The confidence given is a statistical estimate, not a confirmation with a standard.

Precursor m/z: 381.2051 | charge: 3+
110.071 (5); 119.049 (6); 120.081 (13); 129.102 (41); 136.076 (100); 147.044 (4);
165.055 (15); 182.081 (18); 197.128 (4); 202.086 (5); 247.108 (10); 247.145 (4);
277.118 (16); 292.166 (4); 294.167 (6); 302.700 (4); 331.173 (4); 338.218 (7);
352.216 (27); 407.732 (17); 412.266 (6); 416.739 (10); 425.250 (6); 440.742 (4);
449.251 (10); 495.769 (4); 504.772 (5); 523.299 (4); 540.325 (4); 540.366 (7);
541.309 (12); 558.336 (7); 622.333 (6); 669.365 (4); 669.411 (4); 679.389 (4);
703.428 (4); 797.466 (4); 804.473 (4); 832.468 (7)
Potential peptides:
* YKLRAAEQY - confident, 99%
Calculated mass: 1140.5928 Da
Error: +0.6 ppm
Matched intensity: 46%
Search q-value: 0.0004
Peak labels:
110.071 (5) "none"; 119.049 (6) "none"; 120.081 (13) "none"; 129.102 (41) "none"; 136.076 (100) "Imm-Y"; 147.044 (4) "none";
165.055 (15) "none"; 182.081 (18) "y1"; 197.128 (4) "none"; 202.086 (5) "none"; 247.108 (10) "none"; 247.145 (4) "none";
277.118 (16) "none"; 292.166 (4) "b2"; 294.167 (6) "none"; 302.700 (4) "none"; 331.173 (4) "none"; 338.218 (7) "none";
352.216 (27) "b6²⁺"; 407.732 (17) "b7-H2O²⁺"; 412.266 (6) "internal-LRAA"; 416.739 (10) "b7²⁺"; 425.250 (6) "none"; 440.742 (4) "none";
449.251 (10) "none"; 495.769 (4) "none"; 504.772 (5) "none"; 523.299 (4) "none"; 540.325 (4) "none"; 540.366 (7) "none";
541.309 (12) "none"; 558.336 (7) "none"; 622.333 (6) "none"; 669.365 (4) "none"; 669.411 (4) "none"; 679.389 (4) "none";
703.428 (4) "b6"; 797.466 (4) "none"; 804.473 (4) "a7"; 832.468 (7) "b7"

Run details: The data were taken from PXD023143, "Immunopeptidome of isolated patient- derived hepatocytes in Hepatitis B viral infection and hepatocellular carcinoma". The sample was sourced from Homo sapiens. The sample: extract: HLA-I bound peptides (immunoprecipitation). No protease was added before measurement. Instrument: Orbitrap Fusion Lumos (fragmentation by HCD).